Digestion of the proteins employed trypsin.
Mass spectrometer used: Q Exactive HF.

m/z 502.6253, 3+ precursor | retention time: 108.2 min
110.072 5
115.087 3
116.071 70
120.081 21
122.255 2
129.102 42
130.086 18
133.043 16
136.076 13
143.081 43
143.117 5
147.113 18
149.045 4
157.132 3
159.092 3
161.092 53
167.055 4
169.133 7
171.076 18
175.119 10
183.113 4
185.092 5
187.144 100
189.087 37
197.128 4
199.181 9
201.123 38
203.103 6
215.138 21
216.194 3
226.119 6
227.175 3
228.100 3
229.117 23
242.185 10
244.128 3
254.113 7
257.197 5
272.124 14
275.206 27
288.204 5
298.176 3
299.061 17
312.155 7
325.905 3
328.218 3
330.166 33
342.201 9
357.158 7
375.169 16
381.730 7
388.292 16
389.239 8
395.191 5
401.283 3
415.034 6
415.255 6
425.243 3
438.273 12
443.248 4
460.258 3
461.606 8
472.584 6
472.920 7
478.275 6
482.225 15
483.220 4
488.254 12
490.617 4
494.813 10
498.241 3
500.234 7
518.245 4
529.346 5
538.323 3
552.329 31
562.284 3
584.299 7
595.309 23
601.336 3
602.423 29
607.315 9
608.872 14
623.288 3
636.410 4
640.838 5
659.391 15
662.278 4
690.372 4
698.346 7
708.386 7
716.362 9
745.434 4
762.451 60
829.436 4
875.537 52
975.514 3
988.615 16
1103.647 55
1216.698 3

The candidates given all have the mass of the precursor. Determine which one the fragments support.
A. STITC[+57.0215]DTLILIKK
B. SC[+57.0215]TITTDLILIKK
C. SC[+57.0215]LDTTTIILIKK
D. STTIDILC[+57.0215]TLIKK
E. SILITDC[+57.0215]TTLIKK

Answer: D
b and y ions matched: 7 for A, 3 for B, 3 for C, 16 for D and 5 for E.

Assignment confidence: secure
Matched peaks:
- 147.11: y1
- 275.21: y2
- 388.29: y3
- 602.42: y5
- 762.45: y6
- 381.73: y6^2+
- 875.54: y7
- 438.27: y7^2+
- 988.62: y8
- 494.81: y8^2+
- 1103.65: y9
- 552.33: y9^2+
- 608.87: y10^2+
- 659.39: y11^2+
- 189.09: b2
- 518.25: b5
- 129.10: y1-H2O
- 130.09: y1-NH3
- 257.20: y2-H2O
- 745.43: y6-NH3
- 171.08: b2-H2O
- 272.12: b3-H2O
- 500.23: b5-H2O
- 161.09: a2
- 312.16: int. TID-H2O
- 330.17: int. TID
- 342.20: int. IDI
- 357.16: int. LC[+57.0215]T-H2O
- 375.17: int. LC[+57.0215]T
- 443.25: int. TIDI
- 488.25: int. ILC[+57.0215]T
- 133.04: imm. C(cam)